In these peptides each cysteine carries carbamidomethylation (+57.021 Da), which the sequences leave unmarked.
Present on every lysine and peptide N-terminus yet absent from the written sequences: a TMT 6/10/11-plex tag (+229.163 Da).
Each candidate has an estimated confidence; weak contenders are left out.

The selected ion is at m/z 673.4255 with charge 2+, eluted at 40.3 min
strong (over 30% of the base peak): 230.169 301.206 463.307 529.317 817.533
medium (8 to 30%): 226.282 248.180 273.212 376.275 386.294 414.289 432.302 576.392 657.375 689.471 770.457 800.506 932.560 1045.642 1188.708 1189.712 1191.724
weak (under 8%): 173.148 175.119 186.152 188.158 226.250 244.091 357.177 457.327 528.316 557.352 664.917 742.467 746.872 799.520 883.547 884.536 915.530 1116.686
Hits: {"ALENLISK": "55%", "LAENLISK": "20%"}
Fragment assignments for the leading candidate: 230.169 (tag ion), 244.091 (int(EN)), 273.212 (a1), 301.206 (b1), 357.177 (int(LEN)), 376.275 (y1), 386.294 (a2), 414.289 (b2), 463.307 (y2), 576.392 (y3), 657.375 (b4), 664.917 (precursor-NH3^2), 689.471 (y4), 742.467 (a5), 770.457 (b5), 883.547 (b6), 915.530 (y6-NH3), 932.560 (y6), 1045.642 (y7)

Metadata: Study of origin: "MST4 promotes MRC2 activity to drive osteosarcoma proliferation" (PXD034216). Taxonomy: Homo sapiens. Recorded for this sample: strain: SaOS-2; material: osteosarcoma cells; tmt mix: MST4 overexpression and empty vector control, three replicates each. Protease for the digest: trypsin. Precursors were fragmented using HCD; instrument: Orbitrap Fusion.